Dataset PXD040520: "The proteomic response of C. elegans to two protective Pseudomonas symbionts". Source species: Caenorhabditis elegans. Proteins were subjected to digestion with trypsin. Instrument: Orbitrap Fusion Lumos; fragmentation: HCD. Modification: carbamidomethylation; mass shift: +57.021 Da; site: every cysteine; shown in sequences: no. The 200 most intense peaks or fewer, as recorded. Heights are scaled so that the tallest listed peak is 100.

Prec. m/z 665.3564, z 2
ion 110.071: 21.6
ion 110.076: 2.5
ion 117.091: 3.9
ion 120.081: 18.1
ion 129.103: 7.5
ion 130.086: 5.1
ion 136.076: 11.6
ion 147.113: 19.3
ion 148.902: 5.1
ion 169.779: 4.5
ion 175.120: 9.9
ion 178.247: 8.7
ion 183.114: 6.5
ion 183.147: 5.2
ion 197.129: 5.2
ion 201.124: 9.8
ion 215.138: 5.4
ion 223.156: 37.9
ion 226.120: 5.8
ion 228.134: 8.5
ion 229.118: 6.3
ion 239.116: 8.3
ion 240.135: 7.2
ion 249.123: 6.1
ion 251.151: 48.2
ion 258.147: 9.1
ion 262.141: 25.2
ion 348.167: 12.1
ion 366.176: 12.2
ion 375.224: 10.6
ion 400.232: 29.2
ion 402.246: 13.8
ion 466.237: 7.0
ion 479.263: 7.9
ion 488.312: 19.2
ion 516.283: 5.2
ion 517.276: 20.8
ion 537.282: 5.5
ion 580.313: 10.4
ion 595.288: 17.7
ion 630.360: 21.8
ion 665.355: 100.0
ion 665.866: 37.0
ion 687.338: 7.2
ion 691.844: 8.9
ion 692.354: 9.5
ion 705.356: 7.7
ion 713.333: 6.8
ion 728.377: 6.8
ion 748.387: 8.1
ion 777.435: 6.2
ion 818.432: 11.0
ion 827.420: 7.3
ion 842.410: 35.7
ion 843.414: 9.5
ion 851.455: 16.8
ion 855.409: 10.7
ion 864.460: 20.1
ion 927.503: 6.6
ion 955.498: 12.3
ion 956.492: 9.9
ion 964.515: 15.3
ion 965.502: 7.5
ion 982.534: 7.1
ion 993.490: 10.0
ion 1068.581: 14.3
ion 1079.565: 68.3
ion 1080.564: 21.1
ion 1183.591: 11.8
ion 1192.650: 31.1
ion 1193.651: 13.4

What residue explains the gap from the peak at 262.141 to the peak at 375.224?
They sit 113.083 apart, and that matches leucine or isoleucine (L/I) (residue mass 113.084).

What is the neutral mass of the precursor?
1328.698 Da [(m/z − 1.00728) × 2].

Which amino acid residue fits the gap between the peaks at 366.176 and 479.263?
Gap 113.087: leucine or isoleucine (L/I), residue mass 113.084.

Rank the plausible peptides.
1. HLDLTFDLLDK - 0.99

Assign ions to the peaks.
[(147.113, "y1 +K"), (262.141, "y2 +D"), (375.224, "y3 +L"), (488.312, "y4 +L"), (851.455, "y7 +TFD"), (1079.565, "y9 +DL"), (1192.650, "y10 +L"), (251.151, "b2 +HL"), (366.176, "b3 +D"), (479.263, "b4 +L"), (580.313, "b5 +T"), (842.410, "b7 +FD"), (955.498, "b8 +L"), (1068.581, "b9 +L"), (1183.591, "b10 +D"), (129.103, "y1-H2O"), (130.086, "y1-NH3"), (348.167, "b3-H2O"), (223.156, "a2"), (927.503, "a8"), (665.355, "prec^2"), (197.129, "internal-LT-H2O"), (201.124, "internal-LD-CO"), (215.138, "internal-LT"), (229.118, "internal-LD"), (249.123, "internal-TF"), (110.071, "Imm-H"), (120.081, "Imm-F"), (843.414, "b7+i"), (1080.564, "y9+i"), (1193.651, "y10+i")]

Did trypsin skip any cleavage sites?
No missed cleavages.

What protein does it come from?
Probable 4-aminobutyrate aminotransferase, mitochondrial (gta-1, Q21217), residues 468 to 478.

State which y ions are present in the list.
y1, y2, y3, y4, y7, y9 and y10.

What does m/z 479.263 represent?
m/z: 479.263 | Ion: b4 | Description: the first 4 residues (HLDL), charge 1+